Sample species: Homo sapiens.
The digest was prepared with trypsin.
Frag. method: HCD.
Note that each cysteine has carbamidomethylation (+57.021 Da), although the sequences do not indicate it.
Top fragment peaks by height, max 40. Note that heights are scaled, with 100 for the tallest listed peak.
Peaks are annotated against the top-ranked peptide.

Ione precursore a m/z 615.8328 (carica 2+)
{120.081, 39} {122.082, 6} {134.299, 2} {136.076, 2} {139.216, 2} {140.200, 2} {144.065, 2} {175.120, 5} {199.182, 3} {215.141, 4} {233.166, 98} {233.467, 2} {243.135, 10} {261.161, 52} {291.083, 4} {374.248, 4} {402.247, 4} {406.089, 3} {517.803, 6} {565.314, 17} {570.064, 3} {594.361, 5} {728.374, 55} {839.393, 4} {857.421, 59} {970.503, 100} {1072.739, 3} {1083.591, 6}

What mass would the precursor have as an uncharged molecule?
First m/z − 1.00728, then × 2: 1229.651 Da.

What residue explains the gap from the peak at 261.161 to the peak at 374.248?
Spacing 113.087 -> leucine or isoleucine (L/I), residue mass 113.084.

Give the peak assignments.
y1: 175.120
y3: 402.247
y4: 565.314
y5: 728.374
y6: 857.421
y7: 970.503
y8: 1083.591
b2: 261.161
b3: 374.248
a2: 233.166
int(IE-CO): 215.141
int(IE): 243.135
F immonium: 120.081
Y immonium: 136.076

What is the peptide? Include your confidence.
FIIEYYNIR, probability 99%

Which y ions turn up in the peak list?
y1, y3, y4, y5, y6, y7 and y8.

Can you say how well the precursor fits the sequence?
Theoretical m/z 615.8295; mass error +5.3 ppm.